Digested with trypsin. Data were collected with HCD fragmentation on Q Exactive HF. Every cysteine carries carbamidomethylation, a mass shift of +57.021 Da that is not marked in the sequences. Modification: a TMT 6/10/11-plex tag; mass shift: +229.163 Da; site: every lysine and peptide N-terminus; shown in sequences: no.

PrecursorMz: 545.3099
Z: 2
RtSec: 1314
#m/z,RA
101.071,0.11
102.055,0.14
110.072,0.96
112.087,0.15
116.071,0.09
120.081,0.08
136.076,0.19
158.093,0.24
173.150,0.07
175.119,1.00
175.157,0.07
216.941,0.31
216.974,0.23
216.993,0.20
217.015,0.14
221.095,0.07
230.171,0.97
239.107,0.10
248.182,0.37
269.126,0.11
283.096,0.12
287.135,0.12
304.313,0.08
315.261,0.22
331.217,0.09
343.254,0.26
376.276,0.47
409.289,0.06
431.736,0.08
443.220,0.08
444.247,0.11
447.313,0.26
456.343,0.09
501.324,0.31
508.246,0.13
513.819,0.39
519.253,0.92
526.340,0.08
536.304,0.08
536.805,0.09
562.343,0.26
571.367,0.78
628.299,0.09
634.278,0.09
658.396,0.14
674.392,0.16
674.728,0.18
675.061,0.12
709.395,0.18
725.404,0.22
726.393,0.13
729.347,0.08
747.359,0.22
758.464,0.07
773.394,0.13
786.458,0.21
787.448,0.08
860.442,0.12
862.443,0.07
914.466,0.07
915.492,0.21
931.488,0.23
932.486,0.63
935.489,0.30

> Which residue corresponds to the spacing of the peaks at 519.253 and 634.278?
Between the peaks lies a gap of 115.025, matching aspartate (D), for which the residue mass is 115.027.

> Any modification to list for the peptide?
No reportable modification.

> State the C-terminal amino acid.
Arginine (R).

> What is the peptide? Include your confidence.
1) ILDSQER (98%)

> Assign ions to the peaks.
175.119 -> y1 | 519.253 -> y4 | 634.278 -> y5 | 747.359 -> y6 | 343.254 -> b1 | 456.343 -> b2 | 571.367 -> b3 | 658.396 -> b4 | 786.458 -> b5 | 915.492 -> b6 | 158.093 -> y1-17 | 287.135 -> y2-17 | 729.347 -> y6-18 | 315.261 -> a1 | 758.464 -> a5 | 536.304 -> prec-18^2 | 101.071 -> imm. Q | 102.055 -> imm. E | 112.087 -> imm. R-17 | 230.171 -> intact tag | 536.805 -> prec-18^2 iso1

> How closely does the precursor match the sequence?
By calculation the m/z is 545.3087, which means an error of +2.2 ppm.

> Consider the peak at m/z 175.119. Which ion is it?
m/z 175.119, ion y1, the last residue (R), charge 1+.

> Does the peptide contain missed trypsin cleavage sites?
No missed sites.

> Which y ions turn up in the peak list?
y1, y4, y5 and y6.